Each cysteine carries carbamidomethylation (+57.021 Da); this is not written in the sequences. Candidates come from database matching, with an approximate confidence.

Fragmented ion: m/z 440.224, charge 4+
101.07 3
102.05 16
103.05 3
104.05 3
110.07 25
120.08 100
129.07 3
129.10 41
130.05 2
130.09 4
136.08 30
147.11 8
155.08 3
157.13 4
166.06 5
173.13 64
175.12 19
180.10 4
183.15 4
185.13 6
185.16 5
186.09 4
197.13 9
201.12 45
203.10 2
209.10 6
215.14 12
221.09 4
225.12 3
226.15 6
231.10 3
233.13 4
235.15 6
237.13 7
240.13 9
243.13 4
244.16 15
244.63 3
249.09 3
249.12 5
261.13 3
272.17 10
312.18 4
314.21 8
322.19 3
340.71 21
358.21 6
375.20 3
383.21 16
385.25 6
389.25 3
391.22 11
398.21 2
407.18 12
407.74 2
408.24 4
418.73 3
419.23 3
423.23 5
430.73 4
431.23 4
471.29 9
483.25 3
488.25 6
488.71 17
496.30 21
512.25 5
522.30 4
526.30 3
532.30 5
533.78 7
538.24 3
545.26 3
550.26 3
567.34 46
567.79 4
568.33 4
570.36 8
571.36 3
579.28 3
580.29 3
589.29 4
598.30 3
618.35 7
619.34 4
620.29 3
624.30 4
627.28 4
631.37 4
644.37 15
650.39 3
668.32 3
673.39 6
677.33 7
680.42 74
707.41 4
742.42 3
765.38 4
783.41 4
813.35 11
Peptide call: FEKGTETEEHVLNPK
How sure: secure
Close rivals: none
Molecular formula: C77H120N20O27
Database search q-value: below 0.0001
Neutral mass: 1756.867 Da
Order not shown by the fragments: F1-K3, G4-T5
Peak identities: 102.05 [immonium E]; 110.07 [immonium H]; 120.08 [immonium F]; 129.10 [y1-H2O]; 130.09 [y1-NH3]; 147.11 [y1]; 226.15 [y2-H2O]; 244.16 [y2]; 249.12 [a2]; 358.21 [y3]; 418.73 [y7++]; 419.23 [y7++ isotope]; 471.29 [y4]; 483.25 [y8++]; 533.78 [y9++]; 545.26 [b5-H2O]; 570.36 [y5]; 589.29 [y10-H2O++]; 598.30 [y10++]; 668.32 [y12-H2O++]; 677.33 [y12++]; 707.41 [y6]
Probably co-isolated: ELVYGEDHAER, 3+, precursor 439.87. Ions: 175.12 [y1]; 243.13 [b2]; 375.20 [y3]; 512.25 [y4]; 627.28 [y5]; 813.35 [y7]

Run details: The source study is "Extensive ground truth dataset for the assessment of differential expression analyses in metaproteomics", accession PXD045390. Digested with trypsin. For these measurements the instrument was Orbitrap Exploris 480 and fragmentation was done by HCD.